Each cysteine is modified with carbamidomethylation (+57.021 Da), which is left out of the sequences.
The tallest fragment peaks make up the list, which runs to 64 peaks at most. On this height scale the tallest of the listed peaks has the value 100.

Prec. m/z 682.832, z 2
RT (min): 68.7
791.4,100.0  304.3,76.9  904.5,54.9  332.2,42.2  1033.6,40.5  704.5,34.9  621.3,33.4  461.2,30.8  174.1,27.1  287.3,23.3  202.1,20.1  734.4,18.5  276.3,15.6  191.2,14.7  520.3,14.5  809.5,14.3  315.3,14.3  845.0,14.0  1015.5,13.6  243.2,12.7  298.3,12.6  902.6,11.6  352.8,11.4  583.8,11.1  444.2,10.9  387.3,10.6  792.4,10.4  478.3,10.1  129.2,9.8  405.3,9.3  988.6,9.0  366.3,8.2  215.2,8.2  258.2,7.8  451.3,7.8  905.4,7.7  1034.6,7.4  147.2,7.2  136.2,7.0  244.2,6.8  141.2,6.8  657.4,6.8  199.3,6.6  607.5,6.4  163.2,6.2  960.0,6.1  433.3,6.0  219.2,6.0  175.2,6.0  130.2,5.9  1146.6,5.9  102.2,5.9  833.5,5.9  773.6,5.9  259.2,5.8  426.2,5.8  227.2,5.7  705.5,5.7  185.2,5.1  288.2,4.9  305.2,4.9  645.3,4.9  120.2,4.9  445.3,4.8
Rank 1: W[Dioxidation]LELGLTDEEK (probable)
Mods: dioxidation on W1 | Cleavages seen: 10 of 10 | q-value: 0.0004 | Observed mass: 1363.649 Da | Order taken from the database: none
Assigned peaks: 791.4 = y7, 304.3 = a2, 904.5 = y8, 332.2 = b2, 1033.6 = y9, 621.3 = y5, 461.2 = b3, 734.4 = y6, 276.3 = y2, 191.2 = a1, 520.3 = y4, 1015.5 = y9-H2O, 387.3 = y3-H2O or y7-H2O 2+, 792.4 = y7 13C, 129.2 = y1-H2O, 405.3 = y3, 258.2 = y2-H2O, 905.4 = y8 13C, 1034.6 = y9 13C, 147.2 = y1, 433.3 = a3, 1146.6 = y10, 773.6 = y7-H2O

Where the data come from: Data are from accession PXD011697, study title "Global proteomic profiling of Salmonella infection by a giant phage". Sampled organism(s): Salmonella phage SPN3US. The sample: material: cells; medium: M9CA medium with glucose. Digestion was done with trypsin. Instrument = Orbitrap Fusion Lumos. Fragment masses are of low resolution, good to about 0.5 m/z.